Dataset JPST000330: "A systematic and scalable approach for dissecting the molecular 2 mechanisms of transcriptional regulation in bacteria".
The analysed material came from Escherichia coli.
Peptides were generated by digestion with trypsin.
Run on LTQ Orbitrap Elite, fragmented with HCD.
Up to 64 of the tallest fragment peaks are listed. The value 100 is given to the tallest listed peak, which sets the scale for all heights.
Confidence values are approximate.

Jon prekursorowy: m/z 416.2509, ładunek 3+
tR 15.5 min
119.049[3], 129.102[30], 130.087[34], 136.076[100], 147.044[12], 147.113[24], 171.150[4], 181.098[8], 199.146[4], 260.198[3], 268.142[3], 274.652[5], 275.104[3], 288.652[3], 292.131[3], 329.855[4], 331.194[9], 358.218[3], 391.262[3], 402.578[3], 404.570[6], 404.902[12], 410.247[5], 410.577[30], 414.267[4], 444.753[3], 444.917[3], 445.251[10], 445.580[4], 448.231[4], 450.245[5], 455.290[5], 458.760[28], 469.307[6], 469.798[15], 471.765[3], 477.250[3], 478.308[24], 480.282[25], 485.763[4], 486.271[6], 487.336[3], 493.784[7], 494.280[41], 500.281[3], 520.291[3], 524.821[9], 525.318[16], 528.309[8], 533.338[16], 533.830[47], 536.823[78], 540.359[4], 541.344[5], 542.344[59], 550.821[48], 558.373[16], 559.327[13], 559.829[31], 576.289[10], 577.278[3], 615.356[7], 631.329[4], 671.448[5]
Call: YQRQLARAIK
Confidence in the match: 99%
Chemical formula: C55H95N19O14
Calculated mass: 1245.7306 Da
Mass error: +0.2 ppm
Matched intensity: 60%
Cleavages seen: 9 of 9
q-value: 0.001
Protein: Small ribosomal subunit protein bS18 (rpsR, P0A7T9)
Species: Escherichia coli
Order not fixed by the main ion series: none
Ions assigned:
119.049[3] [?], 129.102[30] [y1-H2O], 130.087[34] [y1-NH3], 136.076[100] [imm(Y)], 147.044[12] [?], 147.113[24] [y1], 171.150[4] [?], 181.098[8] [?], 199.146[4] [?], 260.198[3] [y2], 268.142[3] [?], 274.652[5] [?], 275.104[3] [b2-NH3], 288.652[3] [b4²⁺], 292.131[3] [b2], 329.855[4] [?], 331.194[9] [?], 358.218[3] [?], 391.262[3] [?], 402.578[3] [?], 404.570[6] [?], 404.902[12] [?], 410.247[5] [p-H2O³⁺], 410.577[30] [p-NH3³⁺], 414.267[4] [?], 444.753[3] [?], 444.917[3] [?], 445.251[10] [?], 445.580[4] [?], 448.231[4] [b3], 450.245[5] [b7-NH3²⁺], 455.290[5] [?], 458.760[28] [b7²⁺], 469.307[6] [?], 469.798[15] [y8-NH3²⁺], 471.765[3] [?], 477.250[3] [?], 478.308[24] [y8²⁺], 480.282[25] [?], 485.763[4] [b8-NH3²⁺], 486.271[6] [?], 487.336[3] [y4], 493.784[7] [?], 494.280[41] [b8²⁺], 500.281[3] [?], 520.291[3] [?], 524.821[9] [?], 525.318[16] [?], 528.309[8] [?], 533.338[16] [?], 533.830[47] [y9-NH3²⁺], 536.823[78] [?], 540.359[4] [?], 541.344[5] [y5-NH3], 542.344[59] [y9²⁺], 550.821[48] [b9²⁺], 558.373[16] [y5], 559.327[13] [?], 559.829[31] [?], 576.289[10] [b4], 577.278[3] [?], 615.356[7] [?], 631.329[4] [?], 671.448[5] [?]